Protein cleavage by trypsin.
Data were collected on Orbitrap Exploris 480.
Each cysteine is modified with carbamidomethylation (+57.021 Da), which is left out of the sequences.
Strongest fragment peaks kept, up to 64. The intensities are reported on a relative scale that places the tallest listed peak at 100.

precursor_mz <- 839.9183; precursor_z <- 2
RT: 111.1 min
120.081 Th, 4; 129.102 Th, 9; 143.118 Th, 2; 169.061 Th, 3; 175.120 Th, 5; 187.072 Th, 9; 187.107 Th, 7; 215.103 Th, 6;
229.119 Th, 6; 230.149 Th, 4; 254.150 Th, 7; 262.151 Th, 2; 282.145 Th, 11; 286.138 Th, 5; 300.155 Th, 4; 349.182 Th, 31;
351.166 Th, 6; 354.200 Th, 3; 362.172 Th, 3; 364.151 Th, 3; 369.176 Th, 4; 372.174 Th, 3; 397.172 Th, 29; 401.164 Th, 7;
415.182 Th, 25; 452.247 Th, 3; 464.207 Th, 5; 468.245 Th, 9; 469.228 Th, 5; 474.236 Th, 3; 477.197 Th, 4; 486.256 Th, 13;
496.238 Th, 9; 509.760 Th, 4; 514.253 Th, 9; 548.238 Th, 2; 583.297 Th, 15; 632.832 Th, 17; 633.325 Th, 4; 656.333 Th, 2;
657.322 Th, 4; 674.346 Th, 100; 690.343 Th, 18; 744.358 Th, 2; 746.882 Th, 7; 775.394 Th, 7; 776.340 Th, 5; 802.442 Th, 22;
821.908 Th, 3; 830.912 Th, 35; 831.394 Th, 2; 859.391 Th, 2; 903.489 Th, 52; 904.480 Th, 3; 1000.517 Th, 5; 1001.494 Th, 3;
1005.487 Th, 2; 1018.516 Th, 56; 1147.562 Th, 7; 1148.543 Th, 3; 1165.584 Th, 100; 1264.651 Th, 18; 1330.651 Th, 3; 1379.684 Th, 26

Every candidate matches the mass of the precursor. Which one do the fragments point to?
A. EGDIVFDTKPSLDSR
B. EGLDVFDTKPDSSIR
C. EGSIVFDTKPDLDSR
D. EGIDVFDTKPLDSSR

Pick D, EGIDVFDTKPLDSSR. Looking at matched b and y ions, we get 19 for A, 21 for B, 7 for C and 25 for D.

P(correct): 99%
Annotated peaks: 120.081 is immonium F, 169.061 is b(2)-H2O, 175.120 is y(1), 187.072 is b(2), 187.107 is internal DV-CO, 215.103 is internal DV, 229.119 is internal ID, 230.149 is internal TK, 262.151 is y(2), 282.145 is b(3)-H2O, 286.138 is internal GID, 300.155 is b(3), 349.182 is y(3), 362.172 is internal DVF, 364.151 is internal FDT, 397.172 is b(4)-H2O, 415.182 is b(4), 452.247 is y(8)++, 464.207 is y(4), 477.197 is internal DVFD, 486.256 is a(5), 496.238 is b(5)-H2O, 509.760 is y(9)++, 514.253 is b(5), 583.297 is y(10)++, 632.832 is y(11)++, 656.333 is y(6)-H2O, 657.322 is y(6)-NH3, 674.346 is y(6), 690.343 is y(12)++, 746.882 is y(13)++, 775.394 is y(14)++, 776.340 is b(7), 802.442 is y(7), 830.912 is p-H2O++, 859.391 is b(8)-H2O, 903.489 is y(8), 1001.494 is y(9)-NH3, 1005.487 is b(9), 1018.516 is y(9), 1165.584 is y(10), 1264.651 is y(11), 1330.651 is b(12), 1379.684 is y(12)